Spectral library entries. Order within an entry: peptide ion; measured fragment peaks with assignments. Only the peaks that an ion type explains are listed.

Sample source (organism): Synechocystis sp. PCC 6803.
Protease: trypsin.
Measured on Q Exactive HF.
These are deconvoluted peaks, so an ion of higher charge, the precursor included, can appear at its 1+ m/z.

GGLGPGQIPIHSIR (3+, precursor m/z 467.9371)
110.07; I=4 = H immonium
175.12; I=8 = y1
210.12; I=5 = b3-H2O
228.13; I=5 = b3
257.16; I=4 = a4
283.14; I=27 = internal PGQ
285.16; I=4 = b4
340.16; I=9 = internal GPGQ
375.23; I=8 = y3
396.22; I=6 = internal PGQI
512.29; I=11 = y4
722.43; I=100 = y6
835.51; I=11 = y7
1020.59; I=7 = y9
Certainty: almost certain

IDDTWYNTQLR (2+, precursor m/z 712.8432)
101.07; I=6 = Q immonium
159.09; I=18 = W immonium
175.12; I=18 = y1
189.09; I=6 = internal DT-CO
201.12; I=12 = a2
217.08; I=12 = internal DT
229.12; I=24 = b2
288.20; I=6 = y2
332.11; I=11 = internal DDT
344.14; I=16 = b3
416.26; I=4 = y3
427.18; I=10 = b4-H2O
445.19; I=9 = b4
517.31; I=13 = y4
614.32; I=6 = y5-NH3
631.35; I=45 = y5
794.42; I=100 = y6
963.47; I=6 = y7-NH3
980.49; I=64 = y7
1081.54; I=14 = y8
1196.57; I=12 = y9
1311.59; I=18 = y10
Certainty: almost certain

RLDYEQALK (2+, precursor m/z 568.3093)
101.07; I=15 = Q immonium
102.06; I=8 = E immonium
129.10; I=68 = y1-H2O
130.09; I=67 = y1-NH3
136.08; I=21 = Y immonium
147.11; I=100 = y1
260.20; I=37 = y2
385.22; I=26 = b3
548.28; I=13 = b4
677.32; I=39 = b5
805.38; I=52 = b6
848.42; I=23 = a7
876.42; I=87 = b7
961.51; I=16 = a8
989.50; I=37 = b8
1135.61; I=80 = p
Certainty: almost certain